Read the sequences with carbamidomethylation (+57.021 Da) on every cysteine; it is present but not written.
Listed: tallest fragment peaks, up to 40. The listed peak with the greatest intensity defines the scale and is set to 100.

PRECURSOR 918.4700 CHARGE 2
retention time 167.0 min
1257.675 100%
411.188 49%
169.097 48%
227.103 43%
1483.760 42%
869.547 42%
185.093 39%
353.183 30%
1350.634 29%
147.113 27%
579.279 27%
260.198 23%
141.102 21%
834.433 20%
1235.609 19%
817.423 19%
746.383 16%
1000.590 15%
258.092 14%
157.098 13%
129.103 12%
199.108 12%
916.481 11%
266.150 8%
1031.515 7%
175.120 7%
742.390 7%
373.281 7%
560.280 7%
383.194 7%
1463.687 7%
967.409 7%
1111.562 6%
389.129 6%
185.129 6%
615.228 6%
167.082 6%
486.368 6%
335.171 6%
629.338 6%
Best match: PAPSPEPCMPNTALLIK - fairly confident, 90%
Elemental formula: C81H134N20O24S2
Theoretical neutral mass: 1834.9321 Da
Mass error: -3.6 ppm
Matched intensity: 83%
Backbone bonds with an ion: 10 of 16
Source protein: Zinc finger CCCH domain-containing protein 7B (ZC3H7B, Q9UGR2)
Protein positions: 396-412
Observed mass: 1834.925 Da
Order taken from the database: P1-A2, P5-E6, P7-C8, P10-A13
Assignments:
y1: 147.113
y2: 260.198
y3: 373.281
y4: 486.368
y8: 869.547
y9: 1000.590
y11: 1257.675
y11++: 629.338
y13: 1483.760
y13++: 742.390
y15++: 834.433
b2: 169.097
b3: 266.150
b4: 353.183
b6: 579.279
b9: 967.409
b14: 1463.687
y1-H2O: 129.103
b4-H2O: 335.171
a2: 141.102
internal-PS-CO: 157.098
internal-PS-H2O: 167.082
internal-PS: 185.093
internal-AL: 185.129
internal-PE-CO: 199.108
internal-PE: 227.103
internal-PC: 258.092
internal-PCM: 389.129
internal-PSPE: 411.188
internal-PEPCM: 615.228

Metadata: Sample species: Homo sapiens. Sample details: strain: HEK293T; material: cells; method: Q Exactive, data-dependent MS/MS. Digestion: trypsin. Fragmentation: HCD.